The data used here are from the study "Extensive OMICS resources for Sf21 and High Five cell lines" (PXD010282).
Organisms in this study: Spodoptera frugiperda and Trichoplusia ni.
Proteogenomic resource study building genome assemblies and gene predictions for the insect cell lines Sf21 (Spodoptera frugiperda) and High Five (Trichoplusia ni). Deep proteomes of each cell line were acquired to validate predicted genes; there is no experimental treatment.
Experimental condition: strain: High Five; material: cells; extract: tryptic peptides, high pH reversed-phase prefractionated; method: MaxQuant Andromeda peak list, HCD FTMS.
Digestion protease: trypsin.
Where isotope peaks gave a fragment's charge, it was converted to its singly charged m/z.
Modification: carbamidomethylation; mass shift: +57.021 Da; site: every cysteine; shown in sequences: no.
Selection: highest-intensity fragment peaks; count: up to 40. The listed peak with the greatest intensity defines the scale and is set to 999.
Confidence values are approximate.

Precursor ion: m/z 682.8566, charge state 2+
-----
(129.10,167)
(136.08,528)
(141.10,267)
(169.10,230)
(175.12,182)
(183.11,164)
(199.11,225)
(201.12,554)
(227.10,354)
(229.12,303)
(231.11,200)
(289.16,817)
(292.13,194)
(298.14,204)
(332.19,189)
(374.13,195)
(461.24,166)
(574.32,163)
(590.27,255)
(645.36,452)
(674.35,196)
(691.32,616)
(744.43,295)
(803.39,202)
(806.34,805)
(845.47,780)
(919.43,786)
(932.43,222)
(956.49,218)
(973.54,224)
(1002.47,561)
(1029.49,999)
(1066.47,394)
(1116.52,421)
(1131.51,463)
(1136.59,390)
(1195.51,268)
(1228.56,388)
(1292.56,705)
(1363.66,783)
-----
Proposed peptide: EVYQTVALEANK
Match confidence: 99%
Chemical formula: C60H97N15O21; Theoretical neutral mass: 1363.6983 Da; Precursor mass error: +0.2 ppm; Matched intensity: 30%; Bonds covered: 8 of 11; Protein match: DNA topoisomerase (LOC113491870, A0A7E5V9A9); Protein's organism: Trichoplusia ni; Precursor neutral mass: 1363.699 Da; Residues whose order the peaks leave open: E1-V2, A10-K12
Ions assigned:
129.10 → y1-H2O+
136.08 → immonium Y
201.12 → a2+
229.12 → b2+
332.19 → y3+
461.24 → y4+
574.32 → y5+
645.36 → y6+
674.35 → prec-NH3++
744.43 → y7+
845.47 → y8+
956.49 → y9-NH3+
973.54 → y9+
1136.59 → y10+